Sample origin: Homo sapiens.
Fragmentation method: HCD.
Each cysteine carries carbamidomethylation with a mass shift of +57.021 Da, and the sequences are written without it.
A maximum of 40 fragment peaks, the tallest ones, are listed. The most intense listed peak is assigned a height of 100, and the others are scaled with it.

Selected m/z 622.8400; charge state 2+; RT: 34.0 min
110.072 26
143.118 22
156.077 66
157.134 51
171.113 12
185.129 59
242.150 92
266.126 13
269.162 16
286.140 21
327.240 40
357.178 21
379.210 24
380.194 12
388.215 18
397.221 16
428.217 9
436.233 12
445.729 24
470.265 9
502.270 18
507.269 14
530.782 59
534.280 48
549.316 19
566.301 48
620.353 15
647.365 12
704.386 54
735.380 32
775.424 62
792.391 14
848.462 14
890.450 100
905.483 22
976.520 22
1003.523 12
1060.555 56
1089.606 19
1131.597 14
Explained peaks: 156.077 y1, 269.162 y2, 397.221 y3, 534.280 y4, 647.365 y5, 704.386 y6, 775.424 y7, 388.215 y7^2+, 890.450 y8, 445.729 y8^2+, 502.270 y9^2+, 1060.555 y10, 530.782 y10^2+, 1131.597 y11, 566.301 y11^2+, 185.129 b2, 242.150 b3, 470.265 b5, 848.462 b9, 976.520 b10, 1089.606 b11, 379.210 y3-18, 380.194 y3-17, 157.134 a2, 143.118 internal-GL-28, 171.113 internal-GL, 266.126 internal-HQ, 286.140 internal-GLD, 357.178 internal-AGLD, 436.233 internal-GLHQ, 110.072 imm H
Putative peptide: LAGLDAGLHQLH [very high, 99%]
Calculated mass: 1243.6673 Da; Precursor error: -1.5 ppm; Matched intensity: 85%; Cleavages seen: 11 of 11; Protein match: C-type lectin domain family 11 member A (CLEC11A, Q9Y240); Protein's organism: Homo sapiens; Measured neutral mass: 1243.665 Da